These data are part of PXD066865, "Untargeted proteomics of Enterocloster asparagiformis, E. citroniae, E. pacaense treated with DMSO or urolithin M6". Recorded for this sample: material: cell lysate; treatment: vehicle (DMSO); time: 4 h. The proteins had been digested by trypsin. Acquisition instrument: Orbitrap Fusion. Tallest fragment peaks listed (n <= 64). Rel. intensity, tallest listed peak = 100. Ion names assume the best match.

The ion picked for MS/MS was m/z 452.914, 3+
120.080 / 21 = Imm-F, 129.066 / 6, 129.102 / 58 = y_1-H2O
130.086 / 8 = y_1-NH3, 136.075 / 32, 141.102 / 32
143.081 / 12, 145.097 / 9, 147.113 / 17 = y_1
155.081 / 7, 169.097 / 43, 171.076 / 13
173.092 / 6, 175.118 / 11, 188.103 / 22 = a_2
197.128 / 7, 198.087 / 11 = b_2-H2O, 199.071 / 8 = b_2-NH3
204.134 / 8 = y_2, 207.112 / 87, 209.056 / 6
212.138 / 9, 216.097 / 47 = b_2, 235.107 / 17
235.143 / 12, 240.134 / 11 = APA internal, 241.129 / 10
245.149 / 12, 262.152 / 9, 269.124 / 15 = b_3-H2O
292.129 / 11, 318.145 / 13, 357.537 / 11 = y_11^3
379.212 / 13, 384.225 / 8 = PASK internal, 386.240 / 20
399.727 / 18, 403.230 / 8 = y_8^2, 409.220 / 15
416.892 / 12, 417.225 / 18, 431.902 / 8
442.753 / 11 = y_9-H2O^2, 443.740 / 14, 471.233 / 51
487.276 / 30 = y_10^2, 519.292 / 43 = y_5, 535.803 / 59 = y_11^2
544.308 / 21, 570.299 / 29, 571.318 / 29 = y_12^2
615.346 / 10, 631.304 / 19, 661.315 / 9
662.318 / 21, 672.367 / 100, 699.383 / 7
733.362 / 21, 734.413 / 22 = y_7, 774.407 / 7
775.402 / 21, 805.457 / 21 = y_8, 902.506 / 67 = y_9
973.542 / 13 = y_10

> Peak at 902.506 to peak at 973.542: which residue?
Difference 71.036, in line with alanine (A) (residue mass 71.037).

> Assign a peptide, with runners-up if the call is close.
NTAPAPASKPAFGK 0.99